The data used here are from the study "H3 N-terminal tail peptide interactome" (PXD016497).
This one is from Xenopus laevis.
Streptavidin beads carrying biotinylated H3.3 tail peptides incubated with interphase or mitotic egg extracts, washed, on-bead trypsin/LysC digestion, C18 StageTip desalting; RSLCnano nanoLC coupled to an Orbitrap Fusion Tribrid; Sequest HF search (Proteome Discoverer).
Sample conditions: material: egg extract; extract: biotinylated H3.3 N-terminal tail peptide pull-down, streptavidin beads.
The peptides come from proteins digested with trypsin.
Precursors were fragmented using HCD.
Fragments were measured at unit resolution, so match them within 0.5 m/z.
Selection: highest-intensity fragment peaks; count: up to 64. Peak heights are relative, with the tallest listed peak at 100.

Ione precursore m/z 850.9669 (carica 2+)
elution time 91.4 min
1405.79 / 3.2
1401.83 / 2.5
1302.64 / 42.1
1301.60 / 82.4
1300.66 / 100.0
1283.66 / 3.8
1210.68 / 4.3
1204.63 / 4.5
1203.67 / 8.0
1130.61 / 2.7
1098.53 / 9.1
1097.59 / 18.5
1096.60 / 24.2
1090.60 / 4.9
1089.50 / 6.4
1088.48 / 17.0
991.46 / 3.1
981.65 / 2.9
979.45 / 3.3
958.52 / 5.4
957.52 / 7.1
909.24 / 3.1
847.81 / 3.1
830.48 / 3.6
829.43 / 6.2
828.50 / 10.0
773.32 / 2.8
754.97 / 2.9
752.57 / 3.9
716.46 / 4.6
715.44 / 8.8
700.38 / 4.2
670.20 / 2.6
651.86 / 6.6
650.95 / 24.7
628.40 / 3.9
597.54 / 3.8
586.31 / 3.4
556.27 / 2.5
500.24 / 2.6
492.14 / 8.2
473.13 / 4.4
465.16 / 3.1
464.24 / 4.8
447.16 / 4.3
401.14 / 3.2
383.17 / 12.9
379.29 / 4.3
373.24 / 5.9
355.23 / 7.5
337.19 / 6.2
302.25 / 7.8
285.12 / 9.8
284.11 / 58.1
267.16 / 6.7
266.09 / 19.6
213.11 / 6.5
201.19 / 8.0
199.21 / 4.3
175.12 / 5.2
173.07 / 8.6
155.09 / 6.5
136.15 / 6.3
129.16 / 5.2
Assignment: LSTVPDMELSQLVLR
Certainty: secure, 99%
Not ruled out: none
Modified residues: none
Formula: C74H129N19O24S
Theoretical neutral mass: 1699.9179 Da
Mass error: +0.8 ppm
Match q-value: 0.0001
Neutral mass: 1699.919 Da
Order not shown by the fragments: L1-S2, L12-L14
Annotated peaks: y1 at 175.12; y4 at 500.24; y5 at 628.40; y6 at 715.44; y7 at 828.50; y8 at 957.52; y9 at 1088.48; y10 at 1203.67; y11 at 1300.66; y11++ at 650.95; y12++ at 700.38; b2 at 201.19; b3 at 302.25; b4 at 401.14; y11-NH3 at 1283.66; b3-H2O at 284.11; b4-H2O at 383.17; a2 at 173.07; a4 at 373.24; y6 isotope at 716.46; y7 isotope at 829.43; y9 isotope at 1089.50; y10 isotope at 1204.63; y11 isotope at 1301.60